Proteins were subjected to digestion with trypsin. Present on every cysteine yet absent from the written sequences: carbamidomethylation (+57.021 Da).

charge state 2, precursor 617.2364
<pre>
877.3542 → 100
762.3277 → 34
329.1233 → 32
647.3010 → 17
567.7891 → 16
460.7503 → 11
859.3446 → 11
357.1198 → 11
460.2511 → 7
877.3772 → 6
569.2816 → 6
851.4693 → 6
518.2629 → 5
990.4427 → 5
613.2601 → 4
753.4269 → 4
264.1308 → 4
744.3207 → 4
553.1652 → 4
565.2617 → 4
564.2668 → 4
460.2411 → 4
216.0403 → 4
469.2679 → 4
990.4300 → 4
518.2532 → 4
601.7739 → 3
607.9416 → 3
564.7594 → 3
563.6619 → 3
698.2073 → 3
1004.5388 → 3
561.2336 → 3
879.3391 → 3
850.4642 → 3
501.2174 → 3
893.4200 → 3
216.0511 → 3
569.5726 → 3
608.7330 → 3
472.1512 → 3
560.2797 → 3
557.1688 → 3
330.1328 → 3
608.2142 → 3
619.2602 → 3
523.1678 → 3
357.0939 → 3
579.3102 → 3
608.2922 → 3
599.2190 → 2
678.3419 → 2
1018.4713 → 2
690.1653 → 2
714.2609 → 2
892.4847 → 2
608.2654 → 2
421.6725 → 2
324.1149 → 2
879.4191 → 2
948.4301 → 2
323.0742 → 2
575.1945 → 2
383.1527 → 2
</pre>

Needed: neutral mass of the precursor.
Neutral mass: 1232.458 Da; formula: (m/z − 1.00728) × 2.

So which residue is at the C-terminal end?
R (arginine).

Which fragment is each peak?
y4 518.2532
y5 647.3010
y6 762.3277
y7 877.3542
y8 990.4427
b2 357.1198
b3 472.1512
y6-H2O 744.3207
y7-H2O 859.3446
b5-H2O 698.2073
a1 216.0403
a2 329.1233
parent-NH3++ 608.7330

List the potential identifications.
Y[Phospho]IDDEDLDR
Reliability: 99%

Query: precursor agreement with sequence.
The calculated m/z equals 617.2372; accordingly, the error equals -1.3 ppm.

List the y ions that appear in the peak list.
y4, y5, y6, y7 and y8.